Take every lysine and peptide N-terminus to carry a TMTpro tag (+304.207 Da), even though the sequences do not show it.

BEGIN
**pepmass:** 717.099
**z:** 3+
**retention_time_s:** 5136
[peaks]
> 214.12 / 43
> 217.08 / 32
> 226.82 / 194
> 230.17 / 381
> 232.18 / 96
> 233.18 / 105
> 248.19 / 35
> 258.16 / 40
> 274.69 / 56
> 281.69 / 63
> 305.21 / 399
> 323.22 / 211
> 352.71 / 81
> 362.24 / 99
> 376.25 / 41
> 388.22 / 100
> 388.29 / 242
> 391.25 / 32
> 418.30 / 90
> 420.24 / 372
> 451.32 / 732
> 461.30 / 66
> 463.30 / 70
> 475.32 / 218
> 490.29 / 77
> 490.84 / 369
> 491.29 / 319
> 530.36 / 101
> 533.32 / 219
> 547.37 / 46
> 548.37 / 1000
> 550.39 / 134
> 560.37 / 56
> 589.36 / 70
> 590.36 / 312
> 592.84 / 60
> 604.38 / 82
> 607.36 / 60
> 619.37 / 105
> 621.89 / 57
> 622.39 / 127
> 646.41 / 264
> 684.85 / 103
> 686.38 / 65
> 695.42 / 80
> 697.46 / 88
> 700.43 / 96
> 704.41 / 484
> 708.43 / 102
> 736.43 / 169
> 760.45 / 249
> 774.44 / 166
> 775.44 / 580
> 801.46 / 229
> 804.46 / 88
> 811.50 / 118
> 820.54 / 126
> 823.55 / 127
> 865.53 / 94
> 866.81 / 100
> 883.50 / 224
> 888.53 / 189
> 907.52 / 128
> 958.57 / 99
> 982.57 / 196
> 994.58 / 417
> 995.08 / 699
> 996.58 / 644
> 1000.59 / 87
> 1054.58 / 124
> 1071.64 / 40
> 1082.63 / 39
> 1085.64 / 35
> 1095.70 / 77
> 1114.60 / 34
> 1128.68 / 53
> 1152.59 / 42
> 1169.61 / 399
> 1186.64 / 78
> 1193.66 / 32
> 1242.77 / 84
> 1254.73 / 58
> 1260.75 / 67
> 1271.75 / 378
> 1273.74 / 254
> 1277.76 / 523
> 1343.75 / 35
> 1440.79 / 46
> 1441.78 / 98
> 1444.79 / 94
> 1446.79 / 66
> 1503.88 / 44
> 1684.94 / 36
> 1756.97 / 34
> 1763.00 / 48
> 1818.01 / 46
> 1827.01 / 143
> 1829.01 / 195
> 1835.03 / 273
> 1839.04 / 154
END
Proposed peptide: DLLNFFDKPK
How sure: very high, 99%
Formula: C83[13C]21H164N16[15N]6O25; Calculated mass: 2148.2765 Da; Explained intensity: 31%; Bonds covered: 9 of 9; Source protein: DNA-directed RNA polymerase subunit beta' (rpoC, Q6MJ10); Protein positions: 3-12; Observed mass: 2148.275 Da
Ion assignments: y2 2+ = 274.69; whole tag = 305.21; b1 = 420.24; y1 = 451.32; y3 2+ = 490.84; y2-H2O = 530.36; b2 = 533.32; y2 = 548.37; y5 2+ = 621.89; b3 = 646.41; y6 2+ = 695.42; b4 = 760.45; b8 2+ = 801.46; y9 2+ = 865.53; b5 = 907.52; b6 = 1054.58; y4 = 1095.70; b7-NH3 = 1152.59; b7 = 1169.61; y5 = 1242.77; y7 = 1503.88

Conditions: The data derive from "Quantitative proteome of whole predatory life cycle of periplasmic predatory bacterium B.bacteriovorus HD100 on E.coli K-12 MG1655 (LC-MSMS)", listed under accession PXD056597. Material from Bdellovibrio bacteriovorus HD100 was analysed. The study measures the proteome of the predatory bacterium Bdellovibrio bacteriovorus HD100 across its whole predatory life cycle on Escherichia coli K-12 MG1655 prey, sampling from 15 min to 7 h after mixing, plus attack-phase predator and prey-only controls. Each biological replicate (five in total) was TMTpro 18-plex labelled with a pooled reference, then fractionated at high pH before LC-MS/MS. Conditions of this sample: strain: HD100 and K-12 MG1655; material: cell pellet; genotype: wild type; medium: Ca/HEPES buffer. The protease here was trypsin. Instrument for these spectra: Orbitrap Fusion Lumos.